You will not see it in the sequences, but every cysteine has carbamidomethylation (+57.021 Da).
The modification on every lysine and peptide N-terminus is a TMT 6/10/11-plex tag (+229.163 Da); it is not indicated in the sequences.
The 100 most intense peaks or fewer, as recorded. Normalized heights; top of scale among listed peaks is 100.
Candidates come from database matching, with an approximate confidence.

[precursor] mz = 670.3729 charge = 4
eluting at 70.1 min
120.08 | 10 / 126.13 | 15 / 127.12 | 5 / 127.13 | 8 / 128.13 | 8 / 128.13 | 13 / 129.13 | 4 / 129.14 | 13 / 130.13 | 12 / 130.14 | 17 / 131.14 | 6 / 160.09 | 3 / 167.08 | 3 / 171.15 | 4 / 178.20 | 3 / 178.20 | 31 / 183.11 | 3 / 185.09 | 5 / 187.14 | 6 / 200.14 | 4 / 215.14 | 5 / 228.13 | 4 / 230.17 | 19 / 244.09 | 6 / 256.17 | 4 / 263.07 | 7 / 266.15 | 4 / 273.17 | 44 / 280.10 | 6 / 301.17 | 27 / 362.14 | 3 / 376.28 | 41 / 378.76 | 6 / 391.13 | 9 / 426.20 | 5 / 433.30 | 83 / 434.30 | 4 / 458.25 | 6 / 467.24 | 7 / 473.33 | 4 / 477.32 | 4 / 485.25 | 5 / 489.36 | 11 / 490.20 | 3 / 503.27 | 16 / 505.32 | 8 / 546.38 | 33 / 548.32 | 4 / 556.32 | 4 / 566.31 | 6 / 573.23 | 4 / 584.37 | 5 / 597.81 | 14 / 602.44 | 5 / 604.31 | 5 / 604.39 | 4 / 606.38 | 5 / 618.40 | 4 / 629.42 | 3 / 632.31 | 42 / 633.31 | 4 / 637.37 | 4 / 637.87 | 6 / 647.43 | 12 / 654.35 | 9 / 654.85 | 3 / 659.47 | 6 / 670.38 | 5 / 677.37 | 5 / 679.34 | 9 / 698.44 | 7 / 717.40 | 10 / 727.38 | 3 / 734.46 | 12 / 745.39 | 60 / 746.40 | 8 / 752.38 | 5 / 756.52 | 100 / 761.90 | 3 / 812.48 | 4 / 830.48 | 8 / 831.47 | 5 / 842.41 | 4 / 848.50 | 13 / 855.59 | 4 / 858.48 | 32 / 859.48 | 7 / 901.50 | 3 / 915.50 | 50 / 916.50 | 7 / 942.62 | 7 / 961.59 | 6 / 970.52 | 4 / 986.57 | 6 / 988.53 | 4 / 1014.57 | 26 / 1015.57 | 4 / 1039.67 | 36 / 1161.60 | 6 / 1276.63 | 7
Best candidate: GTDELLGVM(+15.99)DQVTIINSTLGK - 0.99
Formula: C110[13C]8H202N26[15N]2O39S; Theoretical neutral mass: 2677.4614 Da; Backbone bonds with an ion: 15 of 20; Species: Mus musculus; Neutral mass: 2677.462 Da; Stretches of unproven order: G1-D3, Q11-I14
Annotated peaks:
m/z 433.30: y2
m/z 745.39: b5
m/z 915.50: b7
m/z 632.31: b4
m/z 376.28: y1
m/z 546.38: y3
m/z 858.48: b6
m/z 1014.57: b8
m/z 230.17: tag ion
m/z 130.14: reporter
m/z 503.27: b3
m/z 126.13: reporter
m/z 129.14: reporter
m/z 848.50: y6
m/z 128.13: reporter
m/z 130.13: reporter
m/z 734.46: y5
m/z 647.43: y4
m/z 717.40: a5
m/z 391.13: internal M(+15.99)DQ
m/z 128.13: reporter
m/z 746.40: b5 13C
m/z 127.13: reporter
m/z 830.48: a6
m/z 263.07: internal M(+15.99)D
m/z 859.48: b6 13C
m/z 1276.63: b10
m/z 916.50: b7 13C
m/z 244.09: internal DQ
m/z 961.59: y7
m/z 986.57: a8
m/z 187.14: internal TI-CO
m/z 1161.60: b9
m/z 131.14: reporter
m/z 485.25: b3-H2O
m/z 215.14: internal TI
m/z 670.38: p++++
m/z 831.47: y6-NH3
m/z 604.31: a4
m/z 127.12: reporter
m/z 129.13: reporter
m/z 434.30: y2 13C
m/z 1015.57: b8 13C
m/z 633.31: b4 13C
m/z 200.14: internal QV-CO
m/z 228.13: internal QV
m/z 362.14: internal VM(+15.99)D
m/z 727.38: b5-H2O
m/z 490.20: internal VM(+15.99)DQ
m/z 629.42: y4-H2O

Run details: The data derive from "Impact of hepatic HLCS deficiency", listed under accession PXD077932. Origin (species): Mus musculus. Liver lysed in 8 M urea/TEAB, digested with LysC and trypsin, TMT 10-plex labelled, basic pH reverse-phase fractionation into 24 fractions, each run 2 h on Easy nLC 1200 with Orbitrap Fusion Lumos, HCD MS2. Recorded for this sample: run type: fraction series; material: liver; genotype: Hlcs floxed; time: 24 h fasted; tmt mix: eGFP-injected control and iCre-injected Hlcs liver knockout; fraction: 7. Proteolysis: trypsin. Run on Orbitrap Fusion Lumos, fragmented with HCD.